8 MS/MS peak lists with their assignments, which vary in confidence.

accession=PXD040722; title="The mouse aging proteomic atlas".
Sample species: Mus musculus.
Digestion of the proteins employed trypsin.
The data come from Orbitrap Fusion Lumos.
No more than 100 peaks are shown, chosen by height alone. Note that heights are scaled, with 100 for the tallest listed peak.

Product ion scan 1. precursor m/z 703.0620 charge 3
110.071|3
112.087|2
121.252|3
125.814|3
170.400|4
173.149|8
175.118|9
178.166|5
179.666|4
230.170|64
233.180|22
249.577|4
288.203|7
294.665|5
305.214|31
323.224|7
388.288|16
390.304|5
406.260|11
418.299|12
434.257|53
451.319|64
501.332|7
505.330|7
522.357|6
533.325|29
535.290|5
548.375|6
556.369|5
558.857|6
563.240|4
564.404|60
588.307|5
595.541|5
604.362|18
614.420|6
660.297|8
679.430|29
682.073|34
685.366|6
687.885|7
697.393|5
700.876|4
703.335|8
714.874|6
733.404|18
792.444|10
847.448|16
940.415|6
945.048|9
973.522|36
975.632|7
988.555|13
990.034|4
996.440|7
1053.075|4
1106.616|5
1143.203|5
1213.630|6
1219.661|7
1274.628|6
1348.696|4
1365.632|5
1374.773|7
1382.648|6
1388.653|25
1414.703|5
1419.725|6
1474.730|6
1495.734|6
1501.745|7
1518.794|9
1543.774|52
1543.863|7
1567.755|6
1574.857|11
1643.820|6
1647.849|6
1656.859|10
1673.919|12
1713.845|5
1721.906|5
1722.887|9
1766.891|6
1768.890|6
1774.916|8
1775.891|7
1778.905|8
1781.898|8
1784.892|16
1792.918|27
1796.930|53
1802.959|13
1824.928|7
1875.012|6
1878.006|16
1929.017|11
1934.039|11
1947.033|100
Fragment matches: y(1) +K[+304.2071] at 451.32 | y(2) +I at 564.40 | y(3) +D at 679.43 | y(4)²⁺ +K[+304.2071] at 556.37 | y(6) +NC[+45.9877] at 1374.77 | y(6)²⁺ at 687.89 | y(8) +AE at 1574.86 | y(9) +V at 1673.92 | b(1) +[+304.2071]-E at 434.26 | b(2) +V at 533.33 | b(3) +A at 604.36 | b(4) +E at 733.40 | b(5) +N at 847.45 | b(6) +C[+45.9877] at 996.44 | b(7)²⁺ +K[+304.2071] at 714.87 | b(8) +D at 1543.77 | b(9) +I at 1656.86 | a(1) at 406.26 | a(2) at 505.33 | whole tag at 305.21
Candidate sequences:
* [+304.2071]-EVAENC[+45.9877]K[+304.2071]DIK[+304.2071] [0.90]

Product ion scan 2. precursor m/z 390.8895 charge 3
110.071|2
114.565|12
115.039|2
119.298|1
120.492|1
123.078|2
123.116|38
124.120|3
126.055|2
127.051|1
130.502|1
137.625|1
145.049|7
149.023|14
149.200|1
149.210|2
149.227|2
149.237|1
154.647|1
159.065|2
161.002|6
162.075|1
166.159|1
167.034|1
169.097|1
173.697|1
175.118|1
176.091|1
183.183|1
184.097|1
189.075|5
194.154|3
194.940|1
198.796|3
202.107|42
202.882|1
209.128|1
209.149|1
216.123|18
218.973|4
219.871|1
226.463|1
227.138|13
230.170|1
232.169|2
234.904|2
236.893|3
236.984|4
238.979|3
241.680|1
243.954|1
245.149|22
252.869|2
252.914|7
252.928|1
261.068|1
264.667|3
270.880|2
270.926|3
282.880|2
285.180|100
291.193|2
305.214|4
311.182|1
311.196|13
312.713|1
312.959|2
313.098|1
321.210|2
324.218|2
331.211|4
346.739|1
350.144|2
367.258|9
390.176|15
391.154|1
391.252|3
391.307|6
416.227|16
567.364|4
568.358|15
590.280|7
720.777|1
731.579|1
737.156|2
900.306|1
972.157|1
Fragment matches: none made
Candidate sequences: no peptide assigned

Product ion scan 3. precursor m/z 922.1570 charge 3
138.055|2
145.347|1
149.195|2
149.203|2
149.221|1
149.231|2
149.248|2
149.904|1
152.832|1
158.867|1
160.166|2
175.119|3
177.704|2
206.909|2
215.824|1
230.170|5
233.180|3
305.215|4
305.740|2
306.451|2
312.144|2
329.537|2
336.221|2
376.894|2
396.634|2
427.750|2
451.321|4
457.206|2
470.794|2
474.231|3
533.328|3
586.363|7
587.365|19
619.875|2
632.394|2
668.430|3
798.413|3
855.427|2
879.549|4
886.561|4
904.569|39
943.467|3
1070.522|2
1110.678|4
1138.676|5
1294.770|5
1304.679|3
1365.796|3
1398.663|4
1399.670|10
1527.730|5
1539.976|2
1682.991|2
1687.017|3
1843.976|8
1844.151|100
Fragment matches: none made
Candidate sequences: unidentified

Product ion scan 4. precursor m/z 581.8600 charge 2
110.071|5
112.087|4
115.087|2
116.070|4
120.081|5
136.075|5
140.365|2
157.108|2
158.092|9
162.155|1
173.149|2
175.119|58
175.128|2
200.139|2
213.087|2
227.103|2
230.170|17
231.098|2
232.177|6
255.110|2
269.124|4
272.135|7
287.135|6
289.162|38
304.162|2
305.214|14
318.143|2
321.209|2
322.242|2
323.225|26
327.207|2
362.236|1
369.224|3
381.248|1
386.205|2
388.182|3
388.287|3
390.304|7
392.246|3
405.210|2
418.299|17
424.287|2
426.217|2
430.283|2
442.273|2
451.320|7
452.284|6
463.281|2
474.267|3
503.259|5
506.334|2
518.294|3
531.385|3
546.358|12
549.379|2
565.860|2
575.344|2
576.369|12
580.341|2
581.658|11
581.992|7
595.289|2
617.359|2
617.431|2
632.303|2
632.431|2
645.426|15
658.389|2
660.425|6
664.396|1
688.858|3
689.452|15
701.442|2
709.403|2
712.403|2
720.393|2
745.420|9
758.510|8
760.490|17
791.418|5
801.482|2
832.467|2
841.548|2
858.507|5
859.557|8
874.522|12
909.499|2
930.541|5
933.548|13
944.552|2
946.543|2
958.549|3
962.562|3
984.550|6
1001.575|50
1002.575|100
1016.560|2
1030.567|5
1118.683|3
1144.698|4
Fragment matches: y(1) +R at 175.12 | y(2) +E at 304.16 | y(3) +T at 405.21 | y(4) +I at 518.29 | y(5) +V at 617.36 | y(6) +Q at 745.42 | b(1) +[+304.2071]-I at 418.30 | b(2) +Q at 546.36 | b(3) +V at 645.43 | b(4) +I at 758.51 | b(5) +T at 859.56 | y(1)-H2O at 157.11 | y(1)-NH3 at 158.09 | y(2)-NH3 at 287.14 | y(3)-NH3 at 388.18 | b(5)-H2O at 841.55 | a(1) at 390.30 | a(3) at 617.43 | immonium R-NH3 at 112.09 | whole tag at 305.21
Candidate sequences:
* [+304.2071]-IQVITER [0.85]
* another sequence or form [0.15]
Precursor error: +1.1 ppm | Matched intensity: 27% | Bonds covered: 6 of 6

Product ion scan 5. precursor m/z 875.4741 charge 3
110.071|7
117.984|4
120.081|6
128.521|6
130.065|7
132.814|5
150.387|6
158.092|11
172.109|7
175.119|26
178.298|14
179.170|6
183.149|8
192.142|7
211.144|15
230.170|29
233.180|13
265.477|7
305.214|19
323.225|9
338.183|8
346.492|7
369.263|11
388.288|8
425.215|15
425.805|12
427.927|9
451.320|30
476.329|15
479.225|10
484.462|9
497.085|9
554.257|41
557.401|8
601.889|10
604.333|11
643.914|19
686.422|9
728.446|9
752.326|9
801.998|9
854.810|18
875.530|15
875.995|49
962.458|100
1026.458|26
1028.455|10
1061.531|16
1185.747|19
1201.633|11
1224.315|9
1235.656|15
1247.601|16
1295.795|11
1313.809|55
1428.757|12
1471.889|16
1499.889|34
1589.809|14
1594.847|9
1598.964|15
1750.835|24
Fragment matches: none made
Candidate sequences: not identified

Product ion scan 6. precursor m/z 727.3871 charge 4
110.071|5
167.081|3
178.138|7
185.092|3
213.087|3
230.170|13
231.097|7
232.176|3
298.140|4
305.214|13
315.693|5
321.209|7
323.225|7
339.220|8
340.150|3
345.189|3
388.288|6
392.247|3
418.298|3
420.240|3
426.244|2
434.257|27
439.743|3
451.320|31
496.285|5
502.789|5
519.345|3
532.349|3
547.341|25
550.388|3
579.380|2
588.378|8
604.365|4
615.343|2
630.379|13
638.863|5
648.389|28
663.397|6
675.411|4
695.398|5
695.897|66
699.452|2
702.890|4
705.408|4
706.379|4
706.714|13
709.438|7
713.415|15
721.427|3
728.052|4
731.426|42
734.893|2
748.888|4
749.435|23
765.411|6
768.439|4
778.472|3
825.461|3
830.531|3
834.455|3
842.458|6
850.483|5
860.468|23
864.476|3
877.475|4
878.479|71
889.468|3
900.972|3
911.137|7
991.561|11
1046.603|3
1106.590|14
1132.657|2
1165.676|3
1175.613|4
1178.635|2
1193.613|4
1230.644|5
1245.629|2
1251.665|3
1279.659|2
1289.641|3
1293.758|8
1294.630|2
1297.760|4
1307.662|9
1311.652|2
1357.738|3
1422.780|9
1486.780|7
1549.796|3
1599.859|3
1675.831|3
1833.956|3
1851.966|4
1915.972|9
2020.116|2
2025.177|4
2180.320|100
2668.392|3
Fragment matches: none made
Candidate sequences: no confident match

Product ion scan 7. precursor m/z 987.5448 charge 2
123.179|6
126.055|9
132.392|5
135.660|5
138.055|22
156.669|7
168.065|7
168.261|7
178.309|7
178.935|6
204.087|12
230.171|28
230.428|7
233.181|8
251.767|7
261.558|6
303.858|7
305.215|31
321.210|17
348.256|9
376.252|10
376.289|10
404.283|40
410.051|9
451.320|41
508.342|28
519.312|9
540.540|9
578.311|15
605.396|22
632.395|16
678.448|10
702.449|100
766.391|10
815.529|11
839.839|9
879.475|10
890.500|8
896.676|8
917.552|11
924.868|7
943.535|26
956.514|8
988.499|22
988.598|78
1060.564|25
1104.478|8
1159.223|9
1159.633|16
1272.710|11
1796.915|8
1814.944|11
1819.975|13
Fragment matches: none made
Candidate sequences: unidentified

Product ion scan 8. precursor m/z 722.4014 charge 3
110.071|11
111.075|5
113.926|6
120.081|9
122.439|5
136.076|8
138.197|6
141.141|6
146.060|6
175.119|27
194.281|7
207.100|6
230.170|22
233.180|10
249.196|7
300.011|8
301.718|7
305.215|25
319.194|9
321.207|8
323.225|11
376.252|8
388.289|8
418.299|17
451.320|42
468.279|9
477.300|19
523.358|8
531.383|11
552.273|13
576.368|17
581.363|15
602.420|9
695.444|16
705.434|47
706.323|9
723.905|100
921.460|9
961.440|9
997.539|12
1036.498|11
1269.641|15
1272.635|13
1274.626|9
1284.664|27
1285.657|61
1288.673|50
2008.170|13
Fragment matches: none made
Candidate sequences: no peptide assigned